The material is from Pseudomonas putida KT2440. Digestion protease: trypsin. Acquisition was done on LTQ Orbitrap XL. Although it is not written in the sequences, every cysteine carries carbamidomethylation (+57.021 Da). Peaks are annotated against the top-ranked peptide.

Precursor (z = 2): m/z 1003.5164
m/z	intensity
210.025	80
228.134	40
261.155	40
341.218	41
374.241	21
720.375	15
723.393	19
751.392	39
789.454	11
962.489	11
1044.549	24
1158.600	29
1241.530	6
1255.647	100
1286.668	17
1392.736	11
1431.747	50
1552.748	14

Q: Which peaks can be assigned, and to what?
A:
  261.155 y2 +NK
  374.241 y3 +L
  720.375 y7
  1044.549 y10 +PVQ
  1255.647 y12 +PN
  1552.748 y14 +CH
  228.134 b3 +GAV
  341.218 b4 +L
  751.392 b7 +ICH
  962.489 b9 +PN
  1158.600 b11 +PV
  1286.668 b12 +Q
  723.393 a7

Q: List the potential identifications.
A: GAVLICHPNPVQGGTMLNK
How sure: 99%

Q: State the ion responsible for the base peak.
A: The m/z 1255.647 peak is y12, meaning the last 12 residues (PNPVQGGTMLNK), charge 1+.

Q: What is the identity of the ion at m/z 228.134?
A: m/z: 228.134 | Ion: b3 | Description: the first 3 residues (GAV), charge 1+

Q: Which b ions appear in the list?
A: b3, b4, b7, b9, b11 and b12.